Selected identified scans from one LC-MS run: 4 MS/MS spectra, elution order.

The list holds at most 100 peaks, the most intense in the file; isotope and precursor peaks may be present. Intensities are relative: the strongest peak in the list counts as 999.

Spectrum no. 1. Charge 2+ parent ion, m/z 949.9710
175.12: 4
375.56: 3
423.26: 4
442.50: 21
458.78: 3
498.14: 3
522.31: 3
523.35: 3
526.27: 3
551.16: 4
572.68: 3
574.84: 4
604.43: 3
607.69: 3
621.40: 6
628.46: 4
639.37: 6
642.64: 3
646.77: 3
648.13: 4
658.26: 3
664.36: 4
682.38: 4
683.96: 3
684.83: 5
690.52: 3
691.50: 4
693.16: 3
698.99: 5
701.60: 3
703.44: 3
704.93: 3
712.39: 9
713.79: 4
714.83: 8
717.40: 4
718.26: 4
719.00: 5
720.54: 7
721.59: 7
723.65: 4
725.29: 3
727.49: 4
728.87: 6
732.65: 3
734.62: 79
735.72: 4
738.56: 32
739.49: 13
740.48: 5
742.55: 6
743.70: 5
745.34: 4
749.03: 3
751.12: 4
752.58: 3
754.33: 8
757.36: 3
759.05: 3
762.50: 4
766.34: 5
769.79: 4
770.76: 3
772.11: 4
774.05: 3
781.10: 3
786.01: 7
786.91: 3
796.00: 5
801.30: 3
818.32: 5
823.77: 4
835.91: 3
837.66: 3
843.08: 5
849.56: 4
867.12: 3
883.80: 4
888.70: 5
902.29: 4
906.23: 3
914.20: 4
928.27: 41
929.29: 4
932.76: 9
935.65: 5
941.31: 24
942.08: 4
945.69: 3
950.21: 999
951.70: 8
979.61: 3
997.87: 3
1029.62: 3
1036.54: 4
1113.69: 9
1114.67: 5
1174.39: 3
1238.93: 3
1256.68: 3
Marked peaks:
| m/z | ion |
|---|---|
| 175.12 | y1 |
| 714.83 | y8 |
| 734.62 | y16(2+) |
| 941.31 | parent-H2O(2+) |
| 945.69 | y11 |
| 1113.69 | y13 |
| 1114.67 | y13 M+1 |
| 1256.68 | b14 |
Candidates, best first:
  TGASDTPRPAGSSAPAAGTAR (95%)
Calculated mass: 1897.9242 Da; Bond coverage: 6 of 20; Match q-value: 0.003; Residues the ladder does not order: T1-D5, T6-R8, P9-A10, G11-S13, P15-A20

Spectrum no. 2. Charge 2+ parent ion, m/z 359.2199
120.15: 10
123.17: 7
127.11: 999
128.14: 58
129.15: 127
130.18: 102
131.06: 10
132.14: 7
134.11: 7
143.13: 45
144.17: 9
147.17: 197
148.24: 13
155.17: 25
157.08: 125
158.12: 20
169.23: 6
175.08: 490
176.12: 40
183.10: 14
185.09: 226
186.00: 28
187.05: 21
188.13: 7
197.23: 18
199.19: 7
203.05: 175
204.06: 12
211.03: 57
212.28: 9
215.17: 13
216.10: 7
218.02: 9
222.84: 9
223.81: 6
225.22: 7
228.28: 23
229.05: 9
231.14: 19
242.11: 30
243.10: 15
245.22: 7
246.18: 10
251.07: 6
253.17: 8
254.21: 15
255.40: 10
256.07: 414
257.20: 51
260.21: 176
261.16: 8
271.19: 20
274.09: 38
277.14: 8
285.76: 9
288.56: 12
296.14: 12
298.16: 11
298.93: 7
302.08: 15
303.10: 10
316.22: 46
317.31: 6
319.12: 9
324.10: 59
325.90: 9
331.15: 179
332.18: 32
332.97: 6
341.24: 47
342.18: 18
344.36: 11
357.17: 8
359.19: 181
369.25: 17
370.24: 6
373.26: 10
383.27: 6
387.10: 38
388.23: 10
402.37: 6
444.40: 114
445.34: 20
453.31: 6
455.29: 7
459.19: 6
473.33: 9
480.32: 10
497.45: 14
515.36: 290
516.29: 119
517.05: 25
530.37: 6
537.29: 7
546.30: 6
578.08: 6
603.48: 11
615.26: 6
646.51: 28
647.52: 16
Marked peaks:
| m/z | ion |
|---|---|
| 129.15 | y1-H2O |
| 147.17 | y1 |
| 175.08 | a2 |
| 185.09 | b2-H2O |
| 203.05 | b2 |
| 242.11 | y2-H2O |
| 256.07 | b3-H2O |
| 260.21 | y2 |
| 274.09 | b3 |
| 331.15 | y3 |
| 387.10 | b4 |
| 388.23 | b4 M+1 |
| 444.40 | y4 |
| 445.34 | y4 M+1 |
| 515.36 | y5 |
| 516.29 | y5 M+1 |
| 646.51 | y6 |
Candidates, best first:
  AMALALK (99%)
Calculated mass: 716.4255 Da; Bond coverage: 6 of 6; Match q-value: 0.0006; Residues the ladder does not order: none

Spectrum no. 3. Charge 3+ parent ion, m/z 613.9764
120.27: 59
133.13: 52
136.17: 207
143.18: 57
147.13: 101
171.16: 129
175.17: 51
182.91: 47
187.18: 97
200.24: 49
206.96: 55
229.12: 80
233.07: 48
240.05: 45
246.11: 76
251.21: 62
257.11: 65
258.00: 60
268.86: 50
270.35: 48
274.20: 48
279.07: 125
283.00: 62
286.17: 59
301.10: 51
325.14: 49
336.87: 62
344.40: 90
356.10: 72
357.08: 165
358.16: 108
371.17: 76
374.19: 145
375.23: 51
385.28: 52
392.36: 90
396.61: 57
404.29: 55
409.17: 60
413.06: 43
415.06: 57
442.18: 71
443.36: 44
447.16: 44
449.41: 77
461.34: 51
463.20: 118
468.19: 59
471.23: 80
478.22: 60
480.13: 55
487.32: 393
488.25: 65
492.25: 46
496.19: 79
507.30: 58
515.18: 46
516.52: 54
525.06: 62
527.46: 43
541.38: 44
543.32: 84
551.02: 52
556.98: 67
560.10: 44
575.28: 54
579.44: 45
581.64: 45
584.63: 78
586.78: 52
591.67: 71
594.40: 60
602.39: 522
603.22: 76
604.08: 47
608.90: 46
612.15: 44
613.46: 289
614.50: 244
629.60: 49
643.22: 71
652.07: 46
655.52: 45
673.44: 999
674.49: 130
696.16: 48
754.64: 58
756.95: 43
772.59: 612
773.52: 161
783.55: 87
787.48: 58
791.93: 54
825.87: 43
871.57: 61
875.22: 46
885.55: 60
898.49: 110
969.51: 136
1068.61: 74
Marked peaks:
| m/z | ion |
|---|---|
| 136.17 | immonium Y |
| 175.17 | y1 |
| 229.12 | y2-NH3 |
| 251.21 | a2 |
| 279.07 | b2 |
| 374.19 | y3 |
| 375.23 | y3 M+1 |
| 392.36 | b6(2+) |
| 442.18 | b3 |
| 487.32 | y4 |
| 488.25 | y4 M+1 |
| 602.39 | y5 |
| 603.22 | y5 M+1 |
| 673.44 | y6 |
| 674.49 | y6 M+1 |
| 772.59 | y7 |
| 773.52 | y7 M+1 |
| 783.55 | b6 |
| 871.57 | y8 |
| 898.49 | b7 |
| 969.51 | b8 |
| 1068.61 | b9 |
Candidates, best first:
  YDYLDLDAVVADLQAR (99%)
Calculated mass: 1838.9050 Da; Bond coverage: 11 of 15; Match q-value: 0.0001; Residues the ladder does not order: Y1-D2, L4-L6, Q14-A15

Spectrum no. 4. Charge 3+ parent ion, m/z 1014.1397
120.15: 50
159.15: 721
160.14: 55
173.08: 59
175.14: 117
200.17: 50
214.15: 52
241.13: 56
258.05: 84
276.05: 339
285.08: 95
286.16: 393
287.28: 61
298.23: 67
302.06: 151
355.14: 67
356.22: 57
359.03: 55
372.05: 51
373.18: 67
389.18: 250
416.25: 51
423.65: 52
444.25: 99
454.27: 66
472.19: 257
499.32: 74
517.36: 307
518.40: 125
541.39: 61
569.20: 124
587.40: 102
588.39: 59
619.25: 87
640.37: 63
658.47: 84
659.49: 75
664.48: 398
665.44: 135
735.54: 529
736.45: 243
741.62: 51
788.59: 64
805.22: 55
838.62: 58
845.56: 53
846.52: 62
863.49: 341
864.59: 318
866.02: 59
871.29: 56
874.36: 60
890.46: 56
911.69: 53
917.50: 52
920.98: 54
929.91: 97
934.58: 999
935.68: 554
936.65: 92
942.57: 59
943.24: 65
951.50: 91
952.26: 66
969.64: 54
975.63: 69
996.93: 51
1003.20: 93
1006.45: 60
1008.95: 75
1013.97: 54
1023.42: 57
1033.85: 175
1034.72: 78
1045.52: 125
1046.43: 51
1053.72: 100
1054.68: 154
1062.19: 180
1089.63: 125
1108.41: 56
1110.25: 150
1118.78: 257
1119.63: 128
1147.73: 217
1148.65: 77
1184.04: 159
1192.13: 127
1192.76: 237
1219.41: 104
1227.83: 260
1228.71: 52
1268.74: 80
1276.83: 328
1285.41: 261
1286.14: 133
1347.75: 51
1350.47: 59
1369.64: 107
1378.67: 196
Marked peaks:
| m/z | ion |
|---|---|
| 120.15 | immonium F |
| 159.15 | immonium W |
| 173.08 | b2 |
| 175.14 | y1 |
| 276.05 | y2 |
| 286.16 | b3 |
| 389.18 | y3 |
| 444.25 | a4 |
| 454.27 | b4-H2O |
| 472.19 | b4 |
| 499.32 | y4-H2O |
| 517.36 | y4 |
| 518.40 | y4 M+1 |
| 569.20 | b5-H2O |
| 587.40 | b5 |
| 640.37 | b6-H2O |
| 658.47 | b6 |
| 664.48 | y5 |
| 665.44 | y5 M+1 |
| 735.54 | y6 |
| 736.45 | y6 M+1 |
| 845.56 | y7-H2O |
| 846.52 | y7-NH3 |
| 863.49 | y7 |
| 917.50 | y8-NH3 |
| 934.58 | y8 |
| 935.68 | y8 M+1 |
| 951.50 | y17(2+) |
| 1089.63 | b20(2+) |
| 1118.78 | y20(2+) |
| 1147.73 | y10 |
| 1148.65 | y10 M+1 |
| 1192.13 | y21(2+) |
| 1227.83 | y22(2+) |
| 1276.83 | y11 |
| 1285.41 | y23(2+) |
| 1347.75 | y12 |
Candidates, best first:
  DGLWDAFNGYHMGQTAENVAQAFQLTR (99%)
Calculated mass: 3039.3934 Da; Bond coverage: 18 of 26; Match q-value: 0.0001; Residues the ladder does not order: D1-G2, N8-Y10, H11-T15, N18-V19

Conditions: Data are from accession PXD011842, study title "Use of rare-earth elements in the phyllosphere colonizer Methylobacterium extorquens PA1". This one is from Methylorubrum extorquens PA1. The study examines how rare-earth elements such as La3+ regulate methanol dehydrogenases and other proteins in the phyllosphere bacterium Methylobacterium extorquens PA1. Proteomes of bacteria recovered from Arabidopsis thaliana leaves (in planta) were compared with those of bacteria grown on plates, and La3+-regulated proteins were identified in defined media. Sample details: strain: PA1; material: bacterial cells. Proteins were subjected to digestion with trypsin. The fragmentation method was HCD, and the measurements were made on Orbitrap Fusion. Low-resolution MS/MS; allow 0.5 m/z on fragment masses.